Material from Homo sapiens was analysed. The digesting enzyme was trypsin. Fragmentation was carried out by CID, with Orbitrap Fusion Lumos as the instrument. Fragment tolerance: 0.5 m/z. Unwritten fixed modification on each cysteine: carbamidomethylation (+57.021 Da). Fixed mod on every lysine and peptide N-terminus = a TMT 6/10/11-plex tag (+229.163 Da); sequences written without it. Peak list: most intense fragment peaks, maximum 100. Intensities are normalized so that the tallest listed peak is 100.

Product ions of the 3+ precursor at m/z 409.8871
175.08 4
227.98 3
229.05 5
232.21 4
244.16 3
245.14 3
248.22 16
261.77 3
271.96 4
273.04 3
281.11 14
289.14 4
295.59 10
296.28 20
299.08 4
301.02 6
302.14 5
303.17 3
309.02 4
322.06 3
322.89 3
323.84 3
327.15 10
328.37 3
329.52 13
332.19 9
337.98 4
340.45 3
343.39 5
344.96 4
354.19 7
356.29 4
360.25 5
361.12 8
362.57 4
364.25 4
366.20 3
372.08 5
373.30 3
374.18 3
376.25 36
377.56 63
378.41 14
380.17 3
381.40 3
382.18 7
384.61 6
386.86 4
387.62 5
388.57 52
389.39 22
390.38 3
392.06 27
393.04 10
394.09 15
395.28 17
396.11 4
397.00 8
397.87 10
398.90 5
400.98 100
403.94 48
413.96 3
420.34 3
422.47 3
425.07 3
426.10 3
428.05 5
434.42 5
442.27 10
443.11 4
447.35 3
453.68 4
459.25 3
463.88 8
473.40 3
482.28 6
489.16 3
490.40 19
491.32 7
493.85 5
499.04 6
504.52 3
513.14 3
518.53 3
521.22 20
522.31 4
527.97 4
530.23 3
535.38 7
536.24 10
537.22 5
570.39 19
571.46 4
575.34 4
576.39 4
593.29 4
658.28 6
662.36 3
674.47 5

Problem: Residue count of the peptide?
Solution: Residues: 8.

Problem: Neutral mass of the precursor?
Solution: That works out to 1226.639 Da: (m/z − 1.00728) × 3.

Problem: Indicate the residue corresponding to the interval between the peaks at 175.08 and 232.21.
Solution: Gap 57.13: glycine (G), residue mass 57.02.

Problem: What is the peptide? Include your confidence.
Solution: VIQHCEGR
ID confidence: 99%
Alternatives: none found

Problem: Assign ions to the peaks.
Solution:
mz,ion
403.94,prec-H2O(3+)
521.22,y4
570.39,b3
394.09,y6(2+)
329.52,y5(2+) or b1
442.27,b2
361.12,y3
658.28,y5
175.08,y1
232.21,y2
522.31,y4+i
571.46,b3+i